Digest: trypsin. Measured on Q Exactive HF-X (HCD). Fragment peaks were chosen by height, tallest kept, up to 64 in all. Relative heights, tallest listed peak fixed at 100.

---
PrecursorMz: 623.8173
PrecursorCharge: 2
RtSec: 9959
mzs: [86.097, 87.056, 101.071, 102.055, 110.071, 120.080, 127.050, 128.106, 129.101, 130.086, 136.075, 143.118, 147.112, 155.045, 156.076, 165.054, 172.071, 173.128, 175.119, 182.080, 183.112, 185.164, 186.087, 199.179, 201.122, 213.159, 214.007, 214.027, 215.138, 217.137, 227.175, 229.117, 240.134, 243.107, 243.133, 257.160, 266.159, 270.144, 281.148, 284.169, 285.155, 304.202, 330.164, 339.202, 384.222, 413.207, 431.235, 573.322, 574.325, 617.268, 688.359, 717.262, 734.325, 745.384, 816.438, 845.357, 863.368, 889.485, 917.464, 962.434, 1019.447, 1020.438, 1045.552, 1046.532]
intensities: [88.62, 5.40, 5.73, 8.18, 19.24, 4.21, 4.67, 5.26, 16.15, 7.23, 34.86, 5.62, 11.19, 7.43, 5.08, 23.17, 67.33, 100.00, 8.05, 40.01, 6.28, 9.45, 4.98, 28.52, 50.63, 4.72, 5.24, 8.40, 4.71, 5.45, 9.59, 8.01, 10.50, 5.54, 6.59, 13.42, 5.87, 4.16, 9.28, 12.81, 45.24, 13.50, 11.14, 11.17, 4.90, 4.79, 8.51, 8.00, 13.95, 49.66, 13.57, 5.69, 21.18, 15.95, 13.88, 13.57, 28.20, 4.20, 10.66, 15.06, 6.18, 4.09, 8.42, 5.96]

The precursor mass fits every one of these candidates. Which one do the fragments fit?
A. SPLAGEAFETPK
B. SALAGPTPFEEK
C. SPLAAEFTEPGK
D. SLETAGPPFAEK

The answer is D, SLETAGPPFAEK.

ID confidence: 0.99
Interpreted peaks: 86.097 -> imm(L/I), 102.055 -> imm(E), 120.080 -> imm(F), 129.101 -> y1-H2O, 130.086 -> y1-NH3, 147.112 -> y1, 173.128 -> a2, 183.112 -> b2-H2O, 201.122 -> b2, 330.164 -> b3, 413.207 -> b4-H2O, 688.359 -> y6, 745.384 -> y7, 917.464 -> y9